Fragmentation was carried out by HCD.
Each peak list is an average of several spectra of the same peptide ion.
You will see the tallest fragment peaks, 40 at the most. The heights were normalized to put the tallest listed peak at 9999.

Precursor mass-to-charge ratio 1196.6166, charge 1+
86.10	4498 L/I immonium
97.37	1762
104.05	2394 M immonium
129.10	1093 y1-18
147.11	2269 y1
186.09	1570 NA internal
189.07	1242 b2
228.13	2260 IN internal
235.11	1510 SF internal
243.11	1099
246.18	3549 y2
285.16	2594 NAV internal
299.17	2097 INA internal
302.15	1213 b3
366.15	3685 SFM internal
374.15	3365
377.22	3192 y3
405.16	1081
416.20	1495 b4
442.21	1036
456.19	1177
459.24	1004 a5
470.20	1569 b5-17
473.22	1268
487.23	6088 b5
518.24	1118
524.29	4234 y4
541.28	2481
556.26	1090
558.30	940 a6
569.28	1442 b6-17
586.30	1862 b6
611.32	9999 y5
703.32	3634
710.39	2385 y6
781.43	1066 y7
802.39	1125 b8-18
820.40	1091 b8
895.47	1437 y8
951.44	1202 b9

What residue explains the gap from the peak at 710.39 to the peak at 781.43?
gap=71.04; residue=alanine (A); residue mass=71.04

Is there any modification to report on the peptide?
No modification to report.

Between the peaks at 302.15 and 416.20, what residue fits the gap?
Peak-to-peak difference 114.05; matches asparagine (N), residue mass 114.04.

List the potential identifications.
1. GMINAVSFMVK: secure, 99%

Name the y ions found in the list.
y1, y2, y3, y4, y5, y6, y7 and y8.

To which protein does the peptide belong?
Large ribosomal subunit protein uL30 (rpmD, P0AG51), residues 46 to 56.

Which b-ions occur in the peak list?
b2, b3, b4, b5, b6, b8 and b9.

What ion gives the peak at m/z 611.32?
You are looking at y5 at m/z 611.32, which corresponds to the last 5 residues (SFMVK), charge 1+.